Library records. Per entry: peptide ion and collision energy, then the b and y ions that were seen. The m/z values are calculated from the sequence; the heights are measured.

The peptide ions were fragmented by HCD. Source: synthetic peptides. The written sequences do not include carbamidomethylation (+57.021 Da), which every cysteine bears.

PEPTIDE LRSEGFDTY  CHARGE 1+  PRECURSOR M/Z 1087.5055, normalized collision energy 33
270.192 <80> b2
283.129 <20> y2
357.224 <20> b3
486.267 <170> b4
543.289 <10> b5
602.246 <10> y5
690.357 <30> b6
805.384 <1000> b7
906.432 <50> b8

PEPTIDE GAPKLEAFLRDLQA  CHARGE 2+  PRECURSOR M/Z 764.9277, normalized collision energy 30
129.066 <20> b2
218.114 <70> y2
226.119 <30> b3
354.214 <40> b4
467.298 <200> b5
542.319 <20> b10^2
596.340 <100> b6
599.833 <60> b11^2
602.326 <100> y5
652.372 <100> y11^2
656.375 <360> b12^2
667.377 <40> b7
700.898 <1000> y12^2
715.410 <110> y6
720.404 <240> b13^2
736.417 <20> y13^2
814.446 <40> b8
862.478 <200> y7
927.530 <30> b9
933.515 <300> y8
1062.558 <500> y9
1083.631 <20> b10
1175.642 <530> y10
1198.658 <20> b11
1303.737 <100> y11
1311.742 <60> b12
1400.790 <40> y12

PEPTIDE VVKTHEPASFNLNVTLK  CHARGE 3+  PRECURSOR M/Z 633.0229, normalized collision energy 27
147.113 <230> y1
199.144 <460> b2
260.197 <150> y2
283.176 <20> b5^2
327.239 <20> b3
344.224 <20> y6^2
347.698 <200> b6^2
361.245 <210> y3
396.224 <110> b7^2
401.245 <40> y7^2
428.287 <30> b4
431.743 <250> b8^2
460.313 <80> y4
474.779 <70> y8^2
475.259 <190> b9^2
548.793 <150> b10^2
553.814 <70> y10^2
565.346 <130> b5
574.356 <410> y5
602.340 <910> y11^2
605.814 <260> b11^2
662.356 <160> b12^2
666.862 <30> y12^2
687.440 <430> y6
694.388 <600> b6
719.378 <140> b13^2
735.391 <90> y13^2
768.912 <70> b14^2
785.915 <160> y14^2
801.483 <690> y7
819.436 <50> b15^2
849.962 <1000> y15^2
862.478 <100> b8
875.978 <30> b16^2
899.497 <210> y16^2
948.551 <310> y8
1035.583 <570> y9
1096.579 <30> b10
1106.620 <130> y10
1203.673 <310> y11
1210.621 <40> b11
1332.716 <40> y12

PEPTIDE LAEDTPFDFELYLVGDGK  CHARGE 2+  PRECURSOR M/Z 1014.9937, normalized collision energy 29
147.113 <40> y1
185.128 <310> b2
204.134 <150> y2
314.171 <90> b3
376.183 <510> y4
429.198 <180> b4
475.251 <250> y5
530.246 <230> b5
588.335 <320> y6
750.374 <290> y13^2
751.398 <270> y7
800.898 <110> y14^2
864.483 <170> y8
993.525 <200> y9
1140.594 <150> y10
1255.620 <180> y11
1402.689 <150> y12
1499.742 <1000> y13
1600.789 <160> y14
1715.816 <90> y15

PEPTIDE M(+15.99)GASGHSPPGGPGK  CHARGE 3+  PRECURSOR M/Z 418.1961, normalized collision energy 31
147.113 <140> y1
204.134 <80> y2
205.064 <110> b2
256.645 <130> y6^2
276.101 <20> b3
279.110 <100> b6^2
301.187 <250> y3
305.171 <500> y7^2
322.626 <20> b7^2
358.208 <190> y4
415.230 <310> y5
417.217 <60> y9^2
420.155 <50> b5
448.190 <20> b10^2
489.244 <90> y11^2
512.283 <1000> y6
524.762 <50> y12^2
553.273 <110> y13^2
557.214 <20> b6
609.336 <810> y7
696.367 <270> y8

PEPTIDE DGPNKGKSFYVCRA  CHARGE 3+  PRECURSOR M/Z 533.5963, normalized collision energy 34
173.056 <70> b2
246.156 <30> y2
253.131 <30> y4^2
270.108 <20> b3
334.663 <70> y5^2
349.185 <20> b7^2
384.151 <30> b4
392.701 <80> b8^2
406.187 <500> y3
408.197 <30> y6^2
466.235 <30> b9^2
505.255 <1000> y4
512.246 <40> b5
515.761 <40> y8^2
544.271 <110> y9^2
569.268 <50> b6
608.319 <190> y10^2
665.340 <160> y11^2
668.318 <980> y5
697.363 <110> b7
713.867 <120> y12^2
742.377 <60> y13^2
784.395 <50> b8
815.387 <240> y6
902.419 <270> y7
1030.514 <20> y8
1087.535 <70> y9